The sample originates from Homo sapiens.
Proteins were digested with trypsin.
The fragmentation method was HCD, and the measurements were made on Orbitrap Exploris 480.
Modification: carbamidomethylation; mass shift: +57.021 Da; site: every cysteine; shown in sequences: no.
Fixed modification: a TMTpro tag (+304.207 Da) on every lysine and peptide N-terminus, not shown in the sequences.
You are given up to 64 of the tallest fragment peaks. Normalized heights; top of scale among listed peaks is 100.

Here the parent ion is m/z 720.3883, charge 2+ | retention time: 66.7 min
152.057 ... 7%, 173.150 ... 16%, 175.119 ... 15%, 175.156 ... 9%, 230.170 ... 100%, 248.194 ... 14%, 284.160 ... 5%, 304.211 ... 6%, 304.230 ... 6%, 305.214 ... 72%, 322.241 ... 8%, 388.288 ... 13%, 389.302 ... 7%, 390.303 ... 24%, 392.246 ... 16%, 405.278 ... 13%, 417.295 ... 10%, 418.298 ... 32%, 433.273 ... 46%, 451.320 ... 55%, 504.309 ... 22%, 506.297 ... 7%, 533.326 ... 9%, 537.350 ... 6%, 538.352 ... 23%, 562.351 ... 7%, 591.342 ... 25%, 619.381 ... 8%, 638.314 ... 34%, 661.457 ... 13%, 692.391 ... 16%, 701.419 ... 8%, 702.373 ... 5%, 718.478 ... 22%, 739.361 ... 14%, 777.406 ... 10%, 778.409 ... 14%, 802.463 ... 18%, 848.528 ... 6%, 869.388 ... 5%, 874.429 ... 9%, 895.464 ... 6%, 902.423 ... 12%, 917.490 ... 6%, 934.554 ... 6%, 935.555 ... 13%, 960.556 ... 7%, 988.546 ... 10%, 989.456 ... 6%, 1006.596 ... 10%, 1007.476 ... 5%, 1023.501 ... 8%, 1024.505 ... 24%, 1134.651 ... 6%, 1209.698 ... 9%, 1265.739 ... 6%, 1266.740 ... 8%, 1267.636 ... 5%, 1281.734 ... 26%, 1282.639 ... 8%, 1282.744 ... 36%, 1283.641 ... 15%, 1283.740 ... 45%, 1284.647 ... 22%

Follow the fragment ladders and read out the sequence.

Precursor (2+) at m/z 720.3883: neutral mass 1438.762 Da.

The y-ion series, read from the C-terminus, with a start of 19.018 (water plus a proton):
y1 451.320: +432.302 = K(+304.21)
y2 538.352: +87.032 = S
y3 701.419: +163.067 = Y
y4 802.463: +101.044 = T
y5 917.490: +115.027 = D
Step from the final y ion to the whole peptide (MH+): 522.28 = a gap that fits A + M(+15.99), or M + S, after taking off the terminal +304.21 (order open)

For the b series, read from the N-terminus and start from a proton (1.007):
b1 392.246: +391.239 = S with the terminal +304.21
b3 638.314: +246.068 = a gap that fits D + M (order open)
b4 739.361: +101.047 = T
b5 902.423: +163.062 = Y
b6 989.456: +87.033 = S
Interval from the last b ion to the full peptide (MH+ less H2O): 432.30 = K(+304.21)

Between the cleavages of b 392.246 and y 917.490, by the precursor mass: 131.04 = M

The matching sequence is SMDTYSK, which has a calculated mass of 1438.762 Da.

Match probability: 0.99
Peak identities: 451.320 (y1); 538.352 (y2); 701.419 (y3); 802.463 (y4); 917.490 (y5); 392.246 (b1); 638.314 (b3); 739.361 (b4); 902.423 (b5); 989.456 (b6); 874.429 (a5); 305.214 (whole tag)